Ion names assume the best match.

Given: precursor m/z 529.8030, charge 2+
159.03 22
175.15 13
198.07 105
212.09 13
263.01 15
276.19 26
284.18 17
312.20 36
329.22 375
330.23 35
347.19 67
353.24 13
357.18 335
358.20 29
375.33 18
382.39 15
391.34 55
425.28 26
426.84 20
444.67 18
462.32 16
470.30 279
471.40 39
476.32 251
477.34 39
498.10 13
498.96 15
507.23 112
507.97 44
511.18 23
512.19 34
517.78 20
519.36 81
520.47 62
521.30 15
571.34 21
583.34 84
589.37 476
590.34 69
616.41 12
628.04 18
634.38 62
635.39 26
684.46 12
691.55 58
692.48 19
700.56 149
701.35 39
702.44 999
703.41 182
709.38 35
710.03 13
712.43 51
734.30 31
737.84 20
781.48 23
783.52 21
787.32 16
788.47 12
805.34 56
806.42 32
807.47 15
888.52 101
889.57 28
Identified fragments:
- y1, 175.15
- y2, 276.19
- y3, 347.19
- y4, 476.32
- y5, 589.37
- y6, 702.44
- y7, 888.52
- b2, 357.18
- b3, 470.30
- b4, 583.34
- b5, 712.43
- b6, 783.52
- y5-18, 571.34
- a2, 329.22
- W immonium, 159.03
- b2 13C, 358.20
- b3 13C, 471.40
- y4 13C, 477.34
- y5 13C, 590.34
- y6 13C, 703.41
- y7 13C, 889.57
ID: (cam)-LWLIEATR (confidence 0.90)
Modified residues: carbamidomethylation on the N-terminus | Chemical formula: C49H79N13O13 | Mass error: -0.6 ppm | Intensity explained: 71% | Protein: Arylsulfatase AtsD (atsD, A0A2I7W4C5) | Residues: 564-571 | Species: Mycobacterium tuberculosis

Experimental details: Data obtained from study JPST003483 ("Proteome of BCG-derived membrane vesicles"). The sample was prepared from Mycobacterium tuberculosis variant bovis BCG. Enzyme used for proteolysis: trypsin. Run on LTQ Orbitrap Velos Pro. Expect fragment mass errors of up to 0.5 m/z.